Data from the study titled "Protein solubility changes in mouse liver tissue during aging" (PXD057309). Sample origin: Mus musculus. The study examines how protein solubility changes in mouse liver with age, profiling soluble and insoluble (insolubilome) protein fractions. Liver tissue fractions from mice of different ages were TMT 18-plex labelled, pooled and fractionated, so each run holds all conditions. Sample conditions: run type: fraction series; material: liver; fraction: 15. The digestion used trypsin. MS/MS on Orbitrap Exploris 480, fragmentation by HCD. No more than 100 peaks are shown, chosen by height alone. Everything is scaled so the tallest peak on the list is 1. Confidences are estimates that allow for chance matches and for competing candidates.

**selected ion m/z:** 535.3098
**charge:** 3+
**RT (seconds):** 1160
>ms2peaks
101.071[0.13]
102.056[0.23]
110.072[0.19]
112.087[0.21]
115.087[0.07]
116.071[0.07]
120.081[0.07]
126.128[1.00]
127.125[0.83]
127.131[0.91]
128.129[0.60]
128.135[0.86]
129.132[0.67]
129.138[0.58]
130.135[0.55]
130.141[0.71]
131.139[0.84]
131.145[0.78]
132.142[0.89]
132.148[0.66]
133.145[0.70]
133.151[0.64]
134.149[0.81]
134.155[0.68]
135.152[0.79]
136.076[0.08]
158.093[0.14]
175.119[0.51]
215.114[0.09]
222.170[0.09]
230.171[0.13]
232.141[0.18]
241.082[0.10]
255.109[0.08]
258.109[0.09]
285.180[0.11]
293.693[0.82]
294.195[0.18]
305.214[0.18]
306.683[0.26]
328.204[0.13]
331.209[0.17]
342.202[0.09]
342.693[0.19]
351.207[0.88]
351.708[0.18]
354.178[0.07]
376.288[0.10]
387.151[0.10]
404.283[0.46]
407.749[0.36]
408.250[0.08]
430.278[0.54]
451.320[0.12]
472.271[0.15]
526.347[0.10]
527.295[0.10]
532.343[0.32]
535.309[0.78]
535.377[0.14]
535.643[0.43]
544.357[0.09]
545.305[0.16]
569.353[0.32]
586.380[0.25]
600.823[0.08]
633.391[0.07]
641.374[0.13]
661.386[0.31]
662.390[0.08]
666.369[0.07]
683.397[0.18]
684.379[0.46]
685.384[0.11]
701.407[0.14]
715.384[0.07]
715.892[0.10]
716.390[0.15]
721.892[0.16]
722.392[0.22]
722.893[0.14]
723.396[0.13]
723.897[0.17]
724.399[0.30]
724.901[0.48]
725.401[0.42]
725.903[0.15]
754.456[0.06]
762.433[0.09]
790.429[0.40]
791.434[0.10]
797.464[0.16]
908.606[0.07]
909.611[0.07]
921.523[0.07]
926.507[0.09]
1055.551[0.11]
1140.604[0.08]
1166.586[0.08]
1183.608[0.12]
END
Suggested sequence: [+304.2071]-VQEEIDRVVGR [near certain, 99%]
Molecular formula: C62[13C]7H119N19[15N]2O22
Calculated mass: 1602.9014 Da
Explained intensity: 82%
Bond coverage: 10 of 10
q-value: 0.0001
Order taken from the database: none
Fragment annotation:
- 175.119: y1
- 232.141: y2
- 331.209: y3
- 430.278: y4
- 586.380: y5
- 293.693: y5++
- 701.407: y6
- 351.207: y6++
- 407.749: y7++
- 472.271: y8++
- 600.823: y10++
- 404.283: b1
- 532.343: b2
- 661.386: b3
- 790.429: b4
- 158.093: y1-NH3
- 215.114: y2-NH3
- 569.353: y5-NH3
- 285.180: y5-NH3++
- 683.397: y6-H2O
- 684.379: y6-NH3
- 342.202: y6-H2O++
- 342.693: y6-NH3++
- 797.464: y7-NH3
- 926.507: y8-NH3
- 1055.551: y9-NH3
- 1183.608: y10-NH3
- 376.288: a1
- 633.391: a3
- 762.433: a4
- 535.309: precursor+++
- 258.109: internal QE
- 387.151: internal QEE
- 101.071: Imm-Q
- 102.056: Imm-E
- 112.087: Imm-R-NH3
- 305.214: cleaved tag
- 126.128: reporter ion
- 127.125: reporter ion
- 127.131: reporter ion
- 128.129: reporter ion
- 128.135: reporter ion
- 129.132: reporter ion
- 129.138: reporter ion
- 130.135: reporter ion
- 130.141: reporter ion
- 131.139: reporter ion
- 131.145: reporter ion
- 132.142: reporter ion
- 132.148: reporter ion
- 133.145: reporter ion
- 133.151: reporter ion
- 134.149: reporter ion
- 134.155: reporter ion
- 135.152: reporter ion
- 294.195: y5++ 13C
- 351.708: y6++ 13C
- 408.250: y7++ 13C
- 535.643: precursor+++ 13C
- 662.390: b3 13C
- 685.384: y6-NH3 13C
- 791.434: b4 13C